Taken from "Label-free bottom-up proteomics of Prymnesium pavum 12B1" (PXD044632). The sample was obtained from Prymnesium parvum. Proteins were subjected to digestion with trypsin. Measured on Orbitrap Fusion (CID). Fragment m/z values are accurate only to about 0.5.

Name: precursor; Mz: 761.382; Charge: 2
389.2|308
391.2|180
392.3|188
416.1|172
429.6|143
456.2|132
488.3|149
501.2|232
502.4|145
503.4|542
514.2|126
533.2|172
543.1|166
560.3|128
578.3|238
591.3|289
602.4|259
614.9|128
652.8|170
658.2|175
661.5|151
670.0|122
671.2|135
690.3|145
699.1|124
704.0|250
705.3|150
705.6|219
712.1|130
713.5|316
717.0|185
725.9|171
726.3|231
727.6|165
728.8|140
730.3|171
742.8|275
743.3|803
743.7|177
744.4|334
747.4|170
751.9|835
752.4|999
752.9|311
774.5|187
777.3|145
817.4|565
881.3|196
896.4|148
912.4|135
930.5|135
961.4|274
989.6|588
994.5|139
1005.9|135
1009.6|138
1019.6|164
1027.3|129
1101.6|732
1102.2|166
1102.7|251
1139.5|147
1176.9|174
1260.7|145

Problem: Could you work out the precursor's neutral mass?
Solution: Take the m/z, subtract 1.00728, multiply what remains by 2, and you get 1520.749 Da.

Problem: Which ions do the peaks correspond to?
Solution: 503.4 y4, 602.4 y5 +V, 730.3 y6 +Q, 817.4 y7 +S, 989.6 y9 +TA, 1260.7 y12 +GDV, 533.2 b5, 1019.6 b10, 713.5 y6-NH3, 752.4 p-H2O²⁺

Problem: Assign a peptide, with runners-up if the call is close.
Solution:
1. FNGDVTASQVSQLR - 0.99

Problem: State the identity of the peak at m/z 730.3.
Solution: m/z 730.3: y6, the last 6 residues (QVSQLR), charge 1+.

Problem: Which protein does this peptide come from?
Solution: Peptidase S49 domain-containing protein (AB1Y20_006471, A0AB34IYK5), residues 362 to 375.